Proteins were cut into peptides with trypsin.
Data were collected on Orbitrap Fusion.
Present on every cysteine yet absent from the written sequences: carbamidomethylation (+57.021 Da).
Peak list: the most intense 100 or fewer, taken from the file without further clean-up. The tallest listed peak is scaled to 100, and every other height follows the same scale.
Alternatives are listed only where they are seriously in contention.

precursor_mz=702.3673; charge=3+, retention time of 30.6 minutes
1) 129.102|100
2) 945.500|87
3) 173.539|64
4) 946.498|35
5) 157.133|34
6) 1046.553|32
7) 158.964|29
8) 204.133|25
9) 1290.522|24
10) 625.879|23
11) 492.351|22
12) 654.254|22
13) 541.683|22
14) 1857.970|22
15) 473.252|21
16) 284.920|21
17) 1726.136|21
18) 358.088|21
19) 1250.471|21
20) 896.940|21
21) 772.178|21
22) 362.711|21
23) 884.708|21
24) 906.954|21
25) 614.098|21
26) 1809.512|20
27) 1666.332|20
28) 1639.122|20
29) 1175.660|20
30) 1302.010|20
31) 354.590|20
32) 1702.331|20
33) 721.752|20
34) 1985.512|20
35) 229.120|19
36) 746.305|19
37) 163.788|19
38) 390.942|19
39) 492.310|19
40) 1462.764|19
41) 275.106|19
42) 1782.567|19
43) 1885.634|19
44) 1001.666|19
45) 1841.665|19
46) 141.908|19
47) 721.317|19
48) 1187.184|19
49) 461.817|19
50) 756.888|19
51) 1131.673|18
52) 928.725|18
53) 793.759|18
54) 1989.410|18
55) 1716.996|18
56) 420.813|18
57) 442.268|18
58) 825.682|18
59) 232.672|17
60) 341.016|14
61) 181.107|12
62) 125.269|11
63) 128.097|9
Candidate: AIKECTDLKTPQNTSTLGK
Confidence: very likely
Explained intensity: 26%
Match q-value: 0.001
Observed mass: 2104.080 Da
Ion assignments: 204.133 -> y(2); 945.500 -> y(9); 473.252 -> y(9)^2+; 1046.553 -> y(10); 896.940 -> y(16)^2+; 442.268 -> b(4); 129.102 -> y(1)-H2O; 157.133 -> a(2); 946.498 -> y(9) isotope